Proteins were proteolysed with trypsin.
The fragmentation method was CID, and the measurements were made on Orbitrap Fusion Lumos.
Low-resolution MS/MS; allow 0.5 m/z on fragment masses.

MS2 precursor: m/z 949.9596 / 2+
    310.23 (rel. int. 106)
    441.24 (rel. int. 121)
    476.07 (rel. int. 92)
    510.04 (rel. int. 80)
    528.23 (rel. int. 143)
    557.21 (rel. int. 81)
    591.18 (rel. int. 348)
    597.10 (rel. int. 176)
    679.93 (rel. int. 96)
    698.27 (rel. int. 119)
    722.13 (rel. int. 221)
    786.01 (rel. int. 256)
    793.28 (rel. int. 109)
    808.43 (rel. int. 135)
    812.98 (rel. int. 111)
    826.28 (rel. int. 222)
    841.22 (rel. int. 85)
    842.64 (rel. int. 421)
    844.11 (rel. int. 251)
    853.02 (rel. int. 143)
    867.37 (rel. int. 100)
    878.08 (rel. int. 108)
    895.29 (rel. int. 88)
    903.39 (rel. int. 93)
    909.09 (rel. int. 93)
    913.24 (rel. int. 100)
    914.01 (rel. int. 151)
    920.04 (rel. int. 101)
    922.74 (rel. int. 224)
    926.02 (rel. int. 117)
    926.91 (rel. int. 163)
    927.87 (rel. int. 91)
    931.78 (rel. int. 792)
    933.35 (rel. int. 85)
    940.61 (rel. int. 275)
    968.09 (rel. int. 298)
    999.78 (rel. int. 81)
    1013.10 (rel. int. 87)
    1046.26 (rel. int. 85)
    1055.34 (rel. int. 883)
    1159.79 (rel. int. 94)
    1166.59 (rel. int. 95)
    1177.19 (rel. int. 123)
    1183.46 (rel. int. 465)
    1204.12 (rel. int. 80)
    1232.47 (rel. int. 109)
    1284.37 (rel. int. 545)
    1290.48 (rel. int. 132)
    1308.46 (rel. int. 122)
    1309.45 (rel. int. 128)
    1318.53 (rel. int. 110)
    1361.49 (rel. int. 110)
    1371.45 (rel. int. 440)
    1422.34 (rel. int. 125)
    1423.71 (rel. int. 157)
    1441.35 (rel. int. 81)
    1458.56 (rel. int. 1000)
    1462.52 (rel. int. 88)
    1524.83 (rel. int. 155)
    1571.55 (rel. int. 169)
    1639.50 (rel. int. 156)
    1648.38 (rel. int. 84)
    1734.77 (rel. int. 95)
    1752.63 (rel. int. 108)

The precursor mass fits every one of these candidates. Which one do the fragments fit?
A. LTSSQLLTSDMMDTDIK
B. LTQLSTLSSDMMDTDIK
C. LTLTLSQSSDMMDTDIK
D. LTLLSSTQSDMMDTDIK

D, sequence LTLLSSTQSDMMDTDIK. Compare the matched b and y ions: 17 for A, 17 for B, 19 for C and 24 for D.

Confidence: 0.99
Peaks accounted for:
| m/z | ion |
|---|---|
| 1458.56 | y13 |
| 1055.34 | y9 |
| 1284.37 | y11 |
| 1183.46 | y10 |
| 1371.45 | y12 |
| 842.64 | y15(2+) |
| 591.18 | y5 |
| 968.09 | y8 |
| 826.28 | b8-H2O |
| 722.13 | y6 |
| 597.10 | b6-H2O |
| 1571.55 | y14 |
| 1423.71 | b13 |
| 1639.50 | b15 |
| 853.02 | y7 |
| 528.23 | b5 |
| 1290.48 | b12-H2O |
| 1308.46 | b12 |
| 441.24 | b4 |
| 698.27 | b7-H2O |
| 1752.63 | b16 |
| 310.23 | b3-H2O |
| 913.24 | b9-H2O |
| 1734.77 | b16-H2O |
| 476.07 | y4 |
| 1046.26 | b10 |
| 510.04 | b5-H2O |